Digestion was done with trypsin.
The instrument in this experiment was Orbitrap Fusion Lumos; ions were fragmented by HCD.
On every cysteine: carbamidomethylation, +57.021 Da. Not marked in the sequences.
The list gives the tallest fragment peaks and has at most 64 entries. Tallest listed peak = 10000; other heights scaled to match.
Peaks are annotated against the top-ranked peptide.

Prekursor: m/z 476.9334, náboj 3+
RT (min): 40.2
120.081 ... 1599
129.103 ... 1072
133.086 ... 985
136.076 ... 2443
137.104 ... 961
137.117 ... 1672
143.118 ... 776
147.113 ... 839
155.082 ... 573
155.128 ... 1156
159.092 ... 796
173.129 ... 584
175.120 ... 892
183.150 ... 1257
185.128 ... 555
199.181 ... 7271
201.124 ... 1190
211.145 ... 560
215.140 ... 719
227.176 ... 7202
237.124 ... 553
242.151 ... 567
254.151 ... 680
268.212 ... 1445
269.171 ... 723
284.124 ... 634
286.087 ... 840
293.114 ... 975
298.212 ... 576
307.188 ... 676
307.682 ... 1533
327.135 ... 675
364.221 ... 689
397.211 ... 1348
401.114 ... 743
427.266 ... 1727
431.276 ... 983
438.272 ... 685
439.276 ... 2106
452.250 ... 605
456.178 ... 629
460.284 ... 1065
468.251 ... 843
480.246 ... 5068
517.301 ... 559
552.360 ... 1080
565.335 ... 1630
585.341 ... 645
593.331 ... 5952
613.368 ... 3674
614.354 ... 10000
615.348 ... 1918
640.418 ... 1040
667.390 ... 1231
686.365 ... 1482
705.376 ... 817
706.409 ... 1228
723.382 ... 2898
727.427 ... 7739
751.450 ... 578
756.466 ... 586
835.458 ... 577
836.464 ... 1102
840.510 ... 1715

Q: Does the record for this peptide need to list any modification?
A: Yes, as follows: a heavy SILAC label on R2 and a heavy SILAC label on K11.

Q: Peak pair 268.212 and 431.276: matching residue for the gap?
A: The spacing of 163.064 matches tyrosine (Y), whose residue mass is 163.063.

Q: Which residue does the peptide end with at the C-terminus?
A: K = lysine.

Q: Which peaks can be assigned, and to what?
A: 155.13 y1; 268.21 y2; 431.28 y3; 723.38 y5; 836.46 y6; 254.15 b2; 480.25 b4; 593.33 b5; 706.41 b6; 835.46 b7; 137.12 y1-H2O; 705.38 y5-H2O; 237.12 b2-NH3; 452.25 a4; 565.34 a5; 456.18 int EYY; 136.08 immonium Y

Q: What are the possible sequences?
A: {"SR[Label:13C(6)15N(4)]PELLEYYIK[Label:13C(6)15N(2)]": 0.99}